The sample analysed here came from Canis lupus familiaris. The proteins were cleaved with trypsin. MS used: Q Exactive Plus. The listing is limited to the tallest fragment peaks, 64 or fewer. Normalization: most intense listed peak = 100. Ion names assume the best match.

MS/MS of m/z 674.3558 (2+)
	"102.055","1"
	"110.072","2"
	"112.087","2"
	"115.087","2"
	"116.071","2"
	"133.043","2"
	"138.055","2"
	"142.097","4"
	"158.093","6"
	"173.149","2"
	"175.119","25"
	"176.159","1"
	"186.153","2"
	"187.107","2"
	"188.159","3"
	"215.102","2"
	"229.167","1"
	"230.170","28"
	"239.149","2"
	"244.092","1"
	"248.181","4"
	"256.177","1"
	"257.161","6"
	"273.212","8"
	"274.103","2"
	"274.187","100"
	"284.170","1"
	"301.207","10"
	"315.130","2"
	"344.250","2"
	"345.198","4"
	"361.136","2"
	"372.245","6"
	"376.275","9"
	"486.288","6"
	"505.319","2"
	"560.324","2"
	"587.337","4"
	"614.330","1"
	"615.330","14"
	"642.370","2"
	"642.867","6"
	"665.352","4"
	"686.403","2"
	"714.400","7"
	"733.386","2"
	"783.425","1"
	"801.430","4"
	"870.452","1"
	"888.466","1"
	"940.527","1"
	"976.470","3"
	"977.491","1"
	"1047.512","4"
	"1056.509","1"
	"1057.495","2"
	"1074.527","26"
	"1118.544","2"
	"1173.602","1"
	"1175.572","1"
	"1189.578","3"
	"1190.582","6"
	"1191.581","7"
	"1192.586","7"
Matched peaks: {"y1 +R": 175.119, "y2 +V": 274.187, "y7": 733.386, "y9 +NE": 976.470, "y10 +A": 1047.512, "b1 +(tmt)-A": 301.207, "b2 +A": 372.245, "b3 +N": 486.288, "b4 +E": 615.330, "b5 +V": 714.400, "b6 +S": 801.430, "b7 +S": 888.466, "b9 +AD": 1074.527, "b10 +V": 1173.602, "y1-NH3": 158.093, "y2-H2O": 256.177, "y2-NH3": 257.161, "b6-H2O": 783.425, "b7-H2O": 870.452, "b9-H2O": 1056.509, "b9-NH3": 1057.495, "a1": 273.212, "a2": 344.250, "a4": 587.337, "a5": 686.403, "p-H2O^2": 665.352, "int. VS": 187.107, "int. DV": 215.102, "int. NE": 244.092, "int. SAD": 274.103, "int. ANE": 315.130, "int. SSAD": 361.136, "immonium E": 102.055, "immonium R-NH3": 112.087, "intact tag": 230.170}
Top hit: (tmt)-AANEVSSADVR
P(correct): 99%
Theoretical neutral mass: 1346.6993 Da
Measured neutral mass: 1346.697 Da
Order not fixed by the main ion series: A8-D9